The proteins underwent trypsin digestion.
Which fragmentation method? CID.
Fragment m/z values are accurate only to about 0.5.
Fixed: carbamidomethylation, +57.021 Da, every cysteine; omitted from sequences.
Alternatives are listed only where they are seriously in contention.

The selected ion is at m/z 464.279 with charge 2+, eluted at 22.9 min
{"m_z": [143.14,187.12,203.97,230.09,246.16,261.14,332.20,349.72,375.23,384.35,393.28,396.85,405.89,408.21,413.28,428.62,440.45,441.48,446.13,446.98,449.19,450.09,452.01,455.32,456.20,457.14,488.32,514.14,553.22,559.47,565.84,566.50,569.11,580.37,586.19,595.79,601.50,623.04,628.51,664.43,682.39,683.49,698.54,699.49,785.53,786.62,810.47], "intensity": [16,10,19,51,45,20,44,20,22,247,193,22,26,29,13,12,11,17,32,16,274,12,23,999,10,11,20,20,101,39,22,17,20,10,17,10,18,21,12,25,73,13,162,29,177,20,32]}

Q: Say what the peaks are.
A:
- 230.09: b3
- 246.16: y2
- 375.23: y3
- 384.35: y7-H2O 2+
- 393.28: y7 2+
- 455.32: prec-H2O 2+
- 488.32: y4
- 553.22: b6
- 664.43: b7-H2O
- 682.39: b7
- 683.49: b7 isotope
- 698.54: y6
- 699.49: y6 isotope
- 785.53: y7
- 786.62: y7 isotope
- 810.47: b8

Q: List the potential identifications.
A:
#1 AASPIIEKV [secure]